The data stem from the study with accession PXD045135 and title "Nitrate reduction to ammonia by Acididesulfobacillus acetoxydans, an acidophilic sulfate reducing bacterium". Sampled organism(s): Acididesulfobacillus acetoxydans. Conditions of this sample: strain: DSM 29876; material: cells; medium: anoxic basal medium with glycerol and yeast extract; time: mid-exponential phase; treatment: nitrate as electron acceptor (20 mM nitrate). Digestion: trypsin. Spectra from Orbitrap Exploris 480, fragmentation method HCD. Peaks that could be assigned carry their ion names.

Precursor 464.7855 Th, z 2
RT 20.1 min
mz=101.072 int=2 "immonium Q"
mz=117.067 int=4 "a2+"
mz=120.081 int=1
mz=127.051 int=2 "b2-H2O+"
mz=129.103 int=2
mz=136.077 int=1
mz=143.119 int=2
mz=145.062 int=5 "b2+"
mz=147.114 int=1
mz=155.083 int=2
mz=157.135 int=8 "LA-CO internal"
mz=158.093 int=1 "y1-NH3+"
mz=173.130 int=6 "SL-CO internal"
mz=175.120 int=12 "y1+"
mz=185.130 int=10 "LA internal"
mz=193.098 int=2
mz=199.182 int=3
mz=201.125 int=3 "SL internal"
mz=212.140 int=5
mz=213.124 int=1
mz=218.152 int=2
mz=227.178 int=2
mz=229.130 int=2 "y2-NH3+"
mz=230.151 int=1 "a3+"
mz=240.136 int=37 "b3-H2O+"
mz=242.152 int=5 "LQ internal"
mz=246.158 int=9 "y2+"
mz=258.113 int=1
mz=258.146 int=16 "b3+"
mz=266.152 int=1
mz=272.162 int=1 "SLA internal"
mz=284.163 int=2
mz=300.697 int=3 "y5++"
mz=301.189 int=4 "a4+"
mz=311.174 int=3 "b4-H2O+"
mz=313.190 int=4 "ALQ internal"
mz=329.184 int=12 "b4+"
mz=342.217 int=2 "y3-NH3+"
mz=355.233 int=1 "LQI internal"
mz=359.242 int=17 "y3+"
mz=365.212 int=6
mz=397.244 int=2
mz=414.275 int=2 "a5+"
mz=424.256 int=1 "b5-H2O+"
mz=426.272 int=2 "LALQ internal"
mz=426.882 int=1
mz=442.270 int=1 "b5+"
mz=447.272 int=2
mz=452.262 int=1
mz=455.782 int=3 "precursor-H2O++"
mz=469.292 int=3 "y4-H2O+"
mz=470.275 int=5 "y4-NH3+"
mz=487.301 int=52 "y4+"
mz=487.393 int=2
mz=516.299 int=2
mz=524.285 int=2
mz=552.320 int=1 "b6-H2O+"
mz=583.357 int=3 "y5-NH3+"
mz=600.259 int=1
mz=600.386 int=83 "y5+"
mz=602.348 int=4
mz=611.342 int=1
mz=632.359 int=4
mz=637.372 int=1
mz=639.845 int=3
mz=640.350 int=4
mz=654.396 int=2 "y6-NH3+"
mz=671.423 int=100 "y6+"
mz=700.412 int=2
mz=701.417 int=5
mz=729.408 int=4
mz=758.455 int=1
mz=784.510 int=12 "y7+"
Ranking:
- GSLALQIAR: 0.99
Mods: none | Formula: C40H73N13O12 | Theoretical neutral mass: 927.5502 Da | Error: +6.8 ppm | Share of listed intensity explained: 85% | Cleavages seen: 7 of 8 | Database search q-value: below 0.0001 | Organism: Acididesulfobacillus acetoxydans | Stretches of unproven order: G1-S2